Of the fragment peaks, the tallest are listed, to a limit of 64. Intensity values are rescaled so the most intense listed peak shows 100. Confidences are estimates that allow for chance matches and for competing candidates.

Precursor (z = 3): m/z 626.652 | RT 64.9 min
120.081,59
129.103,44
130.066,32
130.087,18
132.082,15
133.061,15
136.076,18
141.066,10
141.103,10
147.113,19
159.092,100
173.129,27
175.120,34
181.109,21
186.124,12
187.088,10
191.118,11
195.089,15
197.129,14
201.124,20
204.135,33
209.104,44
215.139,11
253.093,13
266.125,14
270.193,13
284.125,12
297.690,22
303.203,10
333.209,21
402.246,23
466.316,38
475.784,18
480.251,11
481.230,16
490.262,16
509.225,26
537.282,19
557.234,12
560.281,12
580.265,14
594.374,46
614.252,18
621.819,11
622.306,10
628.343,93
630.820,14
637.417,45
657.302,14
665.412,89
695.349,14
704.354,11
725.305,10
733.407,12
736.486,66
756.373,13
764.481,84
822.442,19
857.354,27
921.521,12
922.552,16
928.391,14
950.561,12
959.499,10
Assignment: RIPVQAVWAGWGHASEN [99%]
Modifications: none
Formula: C85H124N26O23
Calculated mass: 1876.9333 Da
Intensity explained: 44%
Bond coverage: 10 of 16
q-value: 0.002
Neutral mass: 1876.934 Da
Peptide ends: one end was not made by the enzyme
Residues whose order the peaks leave open: R1-I2, P3-V4, G10-W11, H13-E16
What each peak is: {"159.092": "imm. W", "665.412": "b6", "764.481": "b7", "736.486": "a7", "594.374": "b5", "637.417": "a6", "466.316": "b4", "175.120": "b3-H2O++", "857.354": "y8", "297.690": "b5++", "333.209": "b6++", "614.252": "y6", "475.784": "b8++", "133.061": "y1", "928.391": "y9", "266.125": "internal-GHA", "270.193": "b2", "950.561": "b8", "557.234": "y5"}

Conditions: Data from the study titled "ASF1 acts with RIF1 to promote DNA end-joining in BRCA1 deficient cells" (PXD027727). The sample under study is from Homo sapiens. Recorded for this sample: strain: HEK293T; material: cells; genotype: SFB tag knock-in at endogenous RIF1 N-terminus; treatment: bait: SFB-RIF1; extract: soluble fraction, tandem affinity purification. Protein cleavage by trypsin. Precursors were fragmented using HCD; instrument: Q Exactive HF.